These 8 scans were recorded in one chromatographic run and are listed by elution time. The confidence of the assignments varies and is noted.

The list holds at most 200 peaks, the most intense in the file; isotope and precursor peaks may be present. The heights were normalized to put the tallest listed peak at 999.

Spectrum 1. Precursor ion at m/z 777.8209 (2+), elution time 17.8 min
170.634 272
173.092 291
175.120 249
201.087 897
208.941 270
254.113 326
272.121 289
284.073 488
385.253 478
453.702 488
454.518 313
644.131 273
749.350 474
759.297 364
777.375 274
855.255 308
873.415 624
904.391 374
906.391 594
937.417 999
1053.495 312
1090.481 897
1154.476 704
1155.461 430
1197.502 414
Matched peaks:
mz,ion
175.120,y1
385.253,y3
749.350,y6
937.417,y8
1154.476,y10
201.087,b2
272.121,b3
1090.481,y10-CH4SO
254.113,b3-H2O
173.092,a2
Best candidate: EAAEGC(cam)STGM(ox)C(cam)PLR (0.99)
Intensity explained: 49%
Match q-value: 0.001
Measured neutral mass: 1553.627 Da

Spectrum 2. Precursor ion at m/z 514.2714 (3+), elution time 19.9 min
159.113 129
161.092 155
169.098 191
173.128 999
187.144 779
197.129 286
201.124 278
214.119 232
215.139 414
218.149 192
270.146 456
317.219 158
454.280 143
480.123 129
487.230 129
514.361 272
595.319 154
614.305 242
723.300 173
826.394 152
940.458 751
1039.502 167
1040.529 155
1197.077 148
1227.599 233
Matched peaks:
mz,ion
218.149,y2
317.219,y3
159.113,y3++
454.280,y4
826.394,y7
940.458,y8
1039.502,y9
1227.599,y11
614.305,y11++
215.139,b2
201.124,y2-NH3
197.129,b2-H2O
187.144,a2
214.119,int VN
Best candidate: ITVSTVNNEEHVAK (0.99)
Intensity explained: 58%
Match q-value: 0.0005
Measured neutral mass: 1539.792 Da

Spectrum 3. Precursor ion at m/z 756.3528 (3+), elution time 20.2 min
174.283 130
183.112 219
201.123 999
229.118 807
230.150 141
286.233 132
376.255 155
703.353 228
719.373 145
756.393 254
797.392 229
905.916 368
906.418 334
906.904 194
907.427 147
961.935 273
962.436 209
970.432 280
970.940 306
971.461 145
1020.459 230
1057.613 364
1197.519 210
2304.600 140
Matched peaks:
mz,ion
376.255,y3
719.373,y6
1057.613,y9
703.353,y12++
797.392,y14++
905.916,y16++
970.432,y17++
229.118,b2
961.935,y17-NH3++
201.123,a2
230.150,int TK
906.418,y16++ iso1
962.436,y17-NH3++ iso1
970.940,y17++ iso1
Best candidate: EVVEGC(cam)STGMC(cam)PLKNNDTKK (0.90)
Intensity explained: 73%
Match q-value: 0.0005
Measured neutral mass: 2266.037 Da

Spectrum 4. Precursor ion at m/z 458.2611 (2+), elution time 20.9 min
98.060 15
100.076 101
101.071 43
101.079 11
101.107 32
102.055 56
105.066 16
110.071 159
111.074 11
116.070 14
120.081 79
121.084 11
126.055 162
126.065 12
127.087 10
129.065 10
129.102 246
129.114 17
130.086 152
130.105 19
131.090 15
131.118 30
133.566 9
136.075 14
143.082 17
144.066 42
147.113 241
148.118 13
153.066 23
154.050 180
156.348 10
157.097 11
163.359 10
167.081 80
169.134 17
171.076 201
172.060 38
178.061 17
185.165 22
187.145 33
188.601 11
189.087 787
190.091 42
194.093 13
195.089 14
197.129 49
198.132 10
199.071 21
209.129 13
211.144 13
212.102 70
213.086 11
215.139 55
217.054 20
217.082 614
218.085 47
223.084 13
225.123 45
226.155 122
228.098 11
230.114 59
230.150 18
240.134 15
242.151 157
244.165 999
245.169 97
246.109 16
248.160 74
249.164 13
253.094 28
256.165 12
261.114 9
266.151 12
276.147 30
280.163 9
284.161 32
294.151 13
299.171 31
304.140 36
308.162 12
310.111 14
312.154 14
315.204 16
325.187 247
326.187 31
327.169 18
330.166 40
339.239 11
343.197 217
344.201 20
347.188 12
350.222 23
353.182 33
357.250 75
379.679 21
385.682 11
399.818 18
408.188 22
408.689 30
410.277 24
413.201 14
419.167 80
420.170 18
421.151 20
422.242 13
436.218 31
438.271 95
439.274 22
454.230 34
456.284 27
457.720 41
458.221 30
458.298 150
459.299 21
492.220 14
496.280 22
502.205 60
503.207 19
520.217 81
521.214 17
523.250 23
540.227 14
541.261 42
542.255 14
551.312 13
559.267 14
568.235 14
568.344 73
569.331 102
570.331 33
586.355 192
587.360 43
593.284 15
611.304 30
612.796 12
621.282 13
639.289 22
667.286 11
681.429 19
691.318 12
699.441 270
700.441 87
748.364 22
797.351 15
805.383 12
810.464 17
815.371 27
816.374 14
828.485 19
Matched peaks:
mz,ion
147.113,y1
244.165,y2
357.250,y3
586.355,y5
699.441,y6
350.222,y6++
828.485,y7
217.082,b2
330.166,b3
559.267,b5
129.102,y1-H2O
130.086,y1-NH3
226.155,y2-H2O
339.239,y3-H2O
568.344,y5-H2O
569.331,y5-NH3
681.429,y6-H2O
810.464,y7-H2O
199.071,b2-H2O
312.154,b3-H2O
541.261,b5-H2O
189.087,a2
187.145,int TI-CO
197.129,int TI-H2O
211.144,int IP
212.102,int QT-H2O
215.139,int TI
230.114,int QT
242.151,int IQ
325.187,int IQT-H2O
343.197,int IQT
456.284,int IQTI
101.071,immonium Q
101.107,immonium K
102.055,immonium E
130.105,y1-H2O iso1
131.090,y1-NH3 iso1
148.118,y1 iso1
190.091,a2 iso1
198.132,int TI-H2O iso1
218.085,b2 iso1
245.169,y2 iso1
326.187,int IQT-H2O iso1
344.201,int IQT iso1
570.331,y5-NH3 iso1
587.360,y5 iso1
700.441,y6 iso1
Best candidate: SEIQTIPK (0.99)
Intensity explained: 64%
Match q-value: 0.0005
Measured neutral mass: 914.508 Da

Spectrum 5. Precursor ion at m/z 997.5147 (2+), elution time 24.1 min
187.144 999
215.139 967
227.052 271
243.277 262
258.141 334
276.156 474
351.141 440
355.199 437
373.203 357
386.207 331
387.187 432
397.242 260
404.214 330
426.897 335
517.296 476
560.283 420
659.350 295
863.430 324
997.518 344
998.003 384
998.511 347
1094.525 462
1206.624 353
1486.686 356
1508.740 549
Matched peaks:
mz,ion
276.156,y2
404.214,y3
517.296,y4
863.430,y7
1206.624,y10
1508.740,y13
215.139,b2
386.207,y3-H2O
387.187,y3-NH3
355.199,b4-H2O
187.144,a2
997.518,parent++
Best candidate: TLASLNSTNTKNTMIQEK (0.90)
Intensity explained: 57%
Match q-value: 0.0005
Measured neutral mass: 1993.015 Da

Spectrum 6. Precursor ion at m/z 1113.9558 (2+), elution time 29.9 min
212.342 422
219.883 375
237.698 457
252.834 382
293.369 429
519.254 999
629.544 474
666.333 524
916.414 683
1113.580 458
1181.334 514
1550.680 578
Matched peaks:
mz,ion
519.254,y5
666.333,y6
916.414,y8
1550.680,y14
Best candidate: DGNENFNNSSMTSYFSNNGK (0.60)
Measured neutral mass: 2225.897 Da

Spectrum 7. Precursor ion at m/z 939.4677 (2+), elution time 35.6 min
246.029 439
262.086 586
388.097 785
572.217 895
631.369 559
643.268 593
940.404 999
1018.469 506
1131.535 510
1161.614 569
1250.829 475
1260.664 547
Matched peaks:
mz,ion
631.369,y6
1161.614,y11
1260.664,y12
262.086,b2
Best candidate: M(ox)NNEIVNSTIDGVLNTK (0.90)
Intensity explained: 30%
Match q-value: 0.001
Measured neutral mass: 1876.921 Da

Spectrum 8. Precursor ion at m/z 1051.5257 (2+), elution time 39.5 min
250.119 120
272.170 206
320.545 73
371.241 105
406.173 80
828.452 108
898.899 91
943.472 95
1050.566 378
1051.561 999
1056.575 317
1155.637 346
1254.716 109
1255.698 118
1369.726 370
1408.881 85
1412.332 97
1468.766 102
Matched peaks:
mz,ion
272.170,y2
371.241,y3
828.452,y7
943.472,y8
1056.575,y9
1155.637,y10
1254.716,y11
1369.726,y12
406.173,b3
250.119,a2
Best candidate: NYQNNVDVVLDNIETVPR (0.99)
Intensity explained: 49%
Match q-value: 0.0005
Measured neutral mass: 2101.037 Da

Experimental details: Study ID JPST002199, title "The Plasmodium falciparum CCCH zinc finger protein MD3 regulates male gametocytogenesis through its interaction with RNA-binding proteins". Conditions of this sample: organism: Plasmodium falciparum. The proteins had been digested by trypsin. Fragmentation used: HCD.